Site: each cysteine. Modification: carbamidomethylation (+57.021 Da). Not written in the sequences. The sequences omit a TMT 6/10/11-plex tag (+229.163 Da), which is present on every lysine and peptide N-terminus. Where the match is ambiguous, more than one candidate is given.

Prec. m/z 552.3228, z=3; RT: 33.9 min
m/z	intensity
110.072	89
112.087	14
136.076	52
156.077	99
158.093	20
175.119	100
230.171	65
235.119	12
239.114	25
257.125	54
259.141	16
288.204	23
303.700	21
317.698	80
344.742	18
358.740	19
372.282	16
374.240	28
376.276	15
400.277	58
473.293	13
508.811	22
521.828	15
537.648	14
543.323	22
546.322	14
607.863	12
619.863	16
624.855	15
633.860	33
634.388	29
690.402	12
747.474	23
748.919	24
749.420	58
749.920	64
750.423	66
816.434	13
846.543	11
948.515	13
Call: KETGAASYLTR (near certain)
Molecular formula: C67[13C]8H125N17[15N]2O22
Precursor mass error: +0.6 ppm
Explained intensity: 32%
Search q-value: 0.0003
From protein: Tripeptidyl-peptidase 2 (TPP2, A0A669EWT9)
Location: 19-29
Observed mass: 1653.947 Da
What each peak is: {"112.087": "imm(R-17)", "136.076": "imm(Y)", "158.093": "y1-17", "175.119": "y1", "230.171": "cleaved tag", "259.141": "y2-17", "358.740": "b2^2", "473.293": "b5^2", "508.811": "b6^2", "543.323": "b7-18^2", "546.322": "precursor-18^3", "624.855": "b8-18^2", "633.860": "b8^2", "690.402": "b9^2"}

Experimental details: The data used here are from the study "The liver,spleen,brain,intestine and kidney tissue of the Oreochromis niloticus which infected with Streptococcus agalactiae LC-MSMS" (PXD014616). Biological source: Oreochromis niloticus niloticus. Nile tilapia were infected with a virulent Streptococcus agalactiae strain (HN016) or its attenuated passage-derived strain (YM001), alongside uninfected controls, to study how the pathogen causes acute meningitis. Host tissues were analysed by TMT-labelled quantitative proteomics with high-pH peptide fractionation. Experimental condition: fraction: 5. The sample was digested using trypsin. Setup: Q Exactive, HCD.